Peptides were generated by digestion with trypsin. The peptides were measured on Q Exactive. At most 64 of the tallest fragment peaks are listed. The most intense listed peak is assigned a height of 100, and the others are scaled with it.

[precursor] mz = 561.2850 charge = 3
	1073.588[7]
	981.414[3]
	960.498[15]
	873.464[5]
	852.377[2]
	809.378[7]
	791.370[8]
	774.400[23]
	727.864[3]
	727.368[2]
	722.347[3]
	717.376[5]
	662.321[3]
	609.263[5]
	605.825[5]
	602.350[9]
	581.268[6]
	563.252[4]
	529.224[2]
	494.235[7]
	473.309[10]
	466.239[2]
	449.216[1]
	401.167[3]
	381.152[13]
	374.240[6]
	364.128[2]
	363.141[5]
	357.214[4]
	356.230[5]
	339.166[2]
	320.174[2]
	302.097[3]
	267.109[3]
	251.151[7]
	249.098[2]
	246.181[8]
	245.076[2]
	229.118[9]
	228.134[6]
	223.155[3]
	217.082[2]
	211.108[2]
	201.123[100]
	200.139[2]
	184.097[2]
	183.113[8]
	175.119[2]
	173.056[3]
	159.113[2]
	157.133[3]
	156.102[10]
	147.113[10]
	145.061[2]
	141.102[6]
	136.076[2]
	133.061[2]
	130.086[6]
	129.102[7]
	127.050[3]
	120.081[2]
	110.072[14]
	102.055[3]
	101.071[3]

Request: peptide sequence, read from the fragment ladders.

The neutral mass is 1680.833 Da for the 3+ precursor at m/z 561.2850.

From a start of water plus a proton (19.018), the y ions read from the C-terminal end:
y1 147.113: +128.095 = K
y2 246.181: +99.068 = V
y3 374.240: +128.059 = Q
y4 473.309: +99.069 = V
y5 602.350: +129.041 = E
y6 717.376: +115.026 = D
y7 774.400: +57.024 = G
y8 873.464: +99.064 = V
y9 960.498: +87.034 = S
y10 1073.588: +113.090 = L/I
Going from the last y ion to the whole peptide (MH+): 608.25 = residues left unassigned

b fragments, read from the N-terminus, starting with one proton (1.007):
b2 229.118: +228.111 = a gap that may be D + L/I, or E + V, or M + P (this step gives no order)
b(n) 609.263: +380.145 = residues left unassigned
b(n) 722.347: +113.084 = L/I
b(n) 809.378: +87.031 = S

What the steps support is [228.111 Da][380.145 Da]LSVGDEVQVK; they leave the rest open. Read L as L or I.

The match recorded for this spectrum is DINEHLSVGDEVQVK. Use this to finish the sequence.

228.111 = DI (calculated 228.111)
380.145 = NEH (calculated 380.144)
The whole peptide comes to 1680.832 Da, against 1680.833 measured.

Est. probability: 0.99
Marked peaks:
y(1) +K 147.113
y(2) +V 246.181
y(3) +Q 374.240
y(4) +V 473.309
y(5) +E 602.350
y(6) +D 717.376
y(7) +G 774.400
y(8) +V 873.464
y(9) +S 960.498
y(10) +L 1073.588
y(11)^2 +H 605.825
y(13)^2 +NE 727.368
b(2) +DI 229.118
b(5) +NEH 609.263
b(6) +L 722.347
b(7) +S 809.378
y(1)-H2O 129.102
y(1)-NH3 130.086
y(3)-H2O 356.230
y(3)-NH3 357.214
b(2)-H2O 211.108
b(7)-H2O 791.370
a(2) 201.123
a(5) 581.268
int GD-CO 145.061
int GD 173.056
int IN-CO 200.139
int DE-CO 217.082
int HL-CO 223.155
int IN 228.134
int DE 245.076
int EH-H2O 249.098
int HL 251.151
int EH 267.109
int GDE 302.097
int NEH-H2O 363.141
int NEH 381.152
int VGDE 401.167
int INEH 494.235
imm. Q 101.071
imm. E 102.055
imm. H 110.072
y(13)^2+i 727.864